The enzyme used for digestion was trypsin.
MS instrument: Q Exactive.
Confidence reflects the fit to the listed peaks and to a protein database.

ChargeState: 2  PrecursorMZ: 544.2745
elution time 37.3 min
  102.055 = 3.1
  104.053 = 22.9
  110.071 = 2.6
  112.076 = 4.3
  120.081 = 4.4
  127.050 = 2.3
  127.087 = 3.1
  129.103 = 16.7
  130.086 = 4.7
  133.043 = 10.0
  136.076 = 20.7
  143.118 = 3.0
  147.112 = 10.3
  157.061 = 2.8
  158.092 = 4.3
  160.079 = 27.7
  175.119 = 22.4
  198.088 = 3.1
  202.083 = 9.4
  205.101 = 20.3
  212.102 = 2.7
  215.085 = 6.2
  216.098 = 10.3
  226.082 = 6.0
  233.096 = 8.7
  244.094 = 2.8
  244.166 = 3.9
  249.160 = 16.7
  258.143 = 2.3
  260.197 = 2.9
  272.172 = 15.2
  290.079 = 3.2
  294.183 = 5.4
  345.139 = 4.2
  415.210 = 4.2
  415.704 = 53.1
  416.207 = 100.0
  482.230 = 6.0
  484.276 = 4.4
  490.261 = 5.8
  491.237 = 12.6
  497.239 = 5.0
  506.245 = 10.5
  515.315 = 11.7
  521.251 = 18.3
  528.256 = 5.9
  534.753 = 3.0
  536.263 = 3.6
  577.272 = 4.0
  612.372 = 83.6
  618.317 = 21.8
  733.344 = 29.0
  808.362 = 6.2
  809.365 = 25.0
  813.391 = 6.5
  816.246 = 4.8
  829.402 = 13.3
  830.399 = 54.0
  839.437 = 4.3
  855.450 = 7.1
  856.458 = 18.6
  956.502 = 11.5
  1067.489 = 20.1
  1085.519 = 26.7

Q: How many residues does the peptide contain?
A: Residue count: 10.

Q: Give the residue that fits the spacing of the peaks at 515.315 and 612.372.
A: The spacing comes out at 97.057. That corresponds to proline (P), residue mass 97.053.

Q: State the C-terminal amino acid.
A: Lysine, i.e. K.

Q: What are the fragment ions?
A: y6 at 612.37, imm M at 104.05, a2 at 205.10, y1-H2O at 129.10, y5-H2O²⁺ at 249.16, y5 at 515.32, y9 at 956.50, y1 at 147.11, b2 at 233.10, y8 at 855.45, b2-H2O at 215.09, y1-NH3 at 130.09, TNE internal at 345.14, imm E at 102.06, y2 at 260.20

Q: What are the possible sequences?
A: MTNEPPTGLK
Confidence: firm
Alternatives: nothing close